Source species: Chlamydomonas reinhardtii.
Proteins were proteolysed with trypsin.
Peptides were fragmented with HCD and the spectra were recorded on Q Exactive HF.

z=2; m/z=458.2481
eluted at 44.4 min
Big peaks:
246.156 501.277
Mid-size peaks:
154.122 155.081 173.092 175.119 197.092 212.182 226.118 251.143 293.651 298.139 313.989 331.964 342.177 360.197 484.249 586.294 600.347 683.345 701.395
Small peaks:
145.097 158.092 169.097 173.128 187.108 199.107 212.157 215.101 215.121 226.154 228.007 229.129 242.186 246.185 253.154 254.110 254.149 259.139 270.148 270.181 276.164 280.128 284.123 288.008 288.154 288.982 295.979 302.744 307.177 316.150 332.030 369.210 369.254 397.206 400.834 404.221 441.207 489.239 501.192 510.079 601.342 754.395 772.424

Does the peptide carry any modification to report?
Yes. Modification entry: acetylation on the N-terminus.

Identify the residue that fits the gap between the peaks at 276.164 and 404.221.
A residue mass of 128.059, that of glutamine (Q), matches the observed gap of 128.057.

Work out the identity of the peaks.
158.092 -> y1-NH3, 175.119 -> y1, 187.108 -> a2, 197.092 -> b2-H2O, 215.101 -> b2, 251.143 -> y4++, 259.139 -> y2-NH3, 276.164 -> y2, 288.154 -> a3, 298.139 -> b3-H2O, 316.150 -> b3, 369.210 -> int(ATVP), 397.206 -> b4-H2O, 404.221 -> y3, 484.249 -> y4-NH3, 501.277 -> y4, 600.347 -> y5, 701.395 -> y6, 772.424 -> y7

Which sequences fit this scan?
[Acetyl]-TATVPQTR
ID confidence: 0.99

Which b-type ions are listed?
b2 and b3.